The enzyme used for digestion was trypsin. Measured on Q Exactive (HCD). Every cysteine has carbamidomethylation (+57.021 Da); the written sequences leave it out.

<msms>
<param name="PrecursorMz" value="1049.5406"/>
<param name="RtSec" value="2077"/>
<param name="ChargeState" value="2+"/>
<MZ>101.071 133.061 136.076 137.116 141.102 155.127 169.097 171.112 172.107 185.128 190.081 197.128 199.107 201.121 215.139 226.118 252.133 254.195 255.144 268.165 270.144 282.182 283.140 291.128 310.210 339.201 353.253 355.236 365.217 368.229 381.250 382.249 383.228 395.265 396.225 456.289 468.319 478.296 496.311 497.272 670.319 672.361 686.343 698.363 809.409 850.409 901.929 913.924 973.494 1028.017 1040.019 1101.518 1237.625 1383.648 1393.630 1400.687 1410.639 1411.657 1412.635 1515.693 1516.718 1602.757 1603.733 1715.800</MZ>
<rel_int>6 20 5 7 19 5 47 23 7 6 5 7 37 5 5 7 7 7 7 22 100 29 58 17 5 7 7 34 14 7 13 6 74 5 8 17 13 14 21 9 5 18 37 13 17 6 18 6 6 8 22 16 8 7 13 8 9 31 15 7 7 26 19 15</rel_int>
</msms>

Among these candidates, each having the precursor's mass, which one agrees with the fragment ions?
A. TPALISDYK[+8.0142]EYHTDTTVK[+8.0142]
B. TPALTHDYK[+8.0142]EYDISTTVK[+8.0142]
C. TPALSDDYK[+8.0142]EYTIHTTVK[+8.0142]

A, namely TPALISDYK[+8.0142]EYHTDTTVK[+8.0142]. The matched b and y ions number 15 for A, 7 for B and 7 for C.

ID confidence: 0.99
Ions assigned:
270.144: b3
383.228: b4
169.097: int. PA
199.107: b2
355.236: y3
282.182: int. PAL
1602.757: y13
171.112: a2
496.311: b5
141.102: int. PA-CO
672.361: y6
809.409: y7
456.289: y4
1101.518: y9
478.296: b5-H2O
365.217: b4-H2O
468.319: a5
698.363: b7
1237.625: y10
1400.687: y11
252.133: b3-H2O
137.116: y1-H2O
254.195: y2
185.128: int. AL
913.924: b16-H2O 2+
155.127: y1
136.076: Imm-Y
395.265: int. PALI
201.121: int. IS